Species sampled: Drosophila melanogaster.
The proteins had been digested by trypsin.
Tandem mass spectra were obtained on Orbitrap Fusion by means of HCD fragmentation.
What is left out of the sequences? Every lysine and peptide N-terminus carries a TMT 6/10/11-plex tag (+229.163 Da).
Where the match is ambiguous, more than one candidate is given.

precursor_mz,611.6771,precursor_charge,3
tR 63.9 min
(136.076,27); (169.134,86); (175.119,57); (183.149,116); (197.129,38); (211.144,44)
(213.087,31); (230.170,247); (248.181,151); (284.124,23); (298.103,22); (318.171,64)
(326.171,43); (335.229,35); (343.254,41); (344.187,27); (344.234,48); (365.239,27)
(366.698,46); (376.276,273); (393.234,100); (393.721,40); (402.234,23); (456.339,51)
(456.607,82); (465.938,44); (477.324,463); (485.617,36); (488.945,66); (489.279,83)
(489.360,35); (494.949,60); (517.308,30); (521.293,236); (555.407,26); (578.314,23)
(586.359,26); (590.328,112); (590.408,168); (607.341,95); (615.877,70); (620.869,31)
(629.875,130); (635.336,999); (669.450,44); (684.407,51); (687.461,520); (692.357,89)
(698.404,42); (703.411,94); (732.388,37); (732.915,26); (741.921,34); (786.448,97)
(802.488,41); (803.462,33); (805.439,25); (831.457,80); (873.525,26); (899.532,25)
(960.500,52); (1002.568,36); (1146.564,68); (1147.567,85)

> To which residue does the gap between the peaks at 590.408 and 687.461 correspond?
Gap: 97.053 | Match: proline (P) | Residue mass: 97.053

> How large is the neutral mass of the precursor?
(m/z − 1.00728) × 3 = 1832.009 Da.

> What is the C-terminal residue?
Residue: lysine (K).

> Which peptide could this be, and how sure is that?
YQNPVEADPLTK
Assignment confidence: 99%

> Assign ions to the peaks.
immonium Y: 136.076
internal PV-CO: 169.134
internal PL-CO: 183.149
internal PV: 197.129
internal PL: 211.144
internal DP: 213.087
cleaved tag: 230.170
internal ADP: 284.124
internal PVE: 326.171
y4-H2O++: 335.229
y4++: 344.234
a1+: 365.239
y1+: 376.276
b1+: 393.234
y2+: 477.324
b2+: 521.293
y3+: 590.408
a3+: 607.341
b3+: 635.336
y4-H2O+: 669.450
y4+: 687.461
b4+: 732.388
y5+: 802.488
a5+: 803.462
b5+: 831.457
y6+: 873.525
b6+: 960.500
y7+: 1002.568
b8+: 1146.564
b8+ M+1: 1147.567

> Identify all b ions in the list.
b1, b2, b3, b4, b5, b6 and b8.

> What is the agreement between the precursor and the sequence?
We calculate m/z 611.6768, so the error is +0.5 ppm.

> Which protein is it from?
LD34211p (Ykt6, Q9W3M8), residues 131 to 142; it is shared, with other genes numbering 1.

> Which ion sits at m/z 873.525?
The peak at m/z 873.525 is assigned to y6+, which represents the last 6 residues (ADPLTK), charge 1+.